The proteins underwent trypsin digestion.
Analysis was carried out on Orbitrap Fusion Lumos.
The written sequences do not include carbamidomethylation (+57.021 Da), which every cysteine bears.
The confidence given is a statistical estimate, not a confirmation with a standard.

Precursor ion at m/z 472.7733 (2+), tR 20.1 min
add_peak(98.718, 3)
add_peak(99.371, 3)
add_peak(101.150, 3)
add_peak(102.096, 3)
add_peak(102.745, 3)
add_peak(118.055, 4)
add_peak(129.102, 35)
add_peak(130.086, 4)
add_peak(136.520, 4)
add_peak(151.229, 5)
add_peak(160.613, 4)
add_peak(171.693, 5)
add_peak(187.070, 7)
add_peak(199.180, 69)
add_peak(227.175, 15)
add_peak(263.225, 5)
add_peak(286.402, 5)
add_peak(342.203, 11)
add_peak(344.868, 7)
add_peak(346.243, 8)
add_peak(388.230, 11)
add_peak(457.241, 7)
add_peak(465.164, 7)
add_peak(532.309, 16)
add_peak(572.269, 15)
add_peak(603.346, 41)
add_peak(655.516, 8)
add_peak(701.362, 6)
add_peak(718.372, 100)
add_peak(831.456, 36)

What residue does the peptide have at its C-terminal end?
K, lysine.

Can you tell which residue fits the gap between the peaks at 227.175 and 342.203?
Measured gap 115.028 versus residue mass 115.027: a match to aspartate (D).

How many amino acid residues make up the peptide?
9 residues.

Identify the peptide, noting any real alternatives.
ILDAGEKAK - almost certain, 99%

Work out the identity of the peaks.
* 129.102 = y(1)-H2O
* 130.086 = y(1)-NH3
* 187.070 = internal-DA
* 199.180 = a(2)
* 227.175 = b(2)
* 342.203 = b(3)
* 346.243 = y(3)
* 532.309 = y(5)
* 603.346 = y(6)
* 718.372 = y(7)
* 831.456 = y(8)

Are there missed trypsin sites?
1, after K7.

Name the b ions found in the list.
b2 and b3.

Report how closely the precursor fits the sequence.
theoretical_mz=472.7742; error=-1.9 ppm.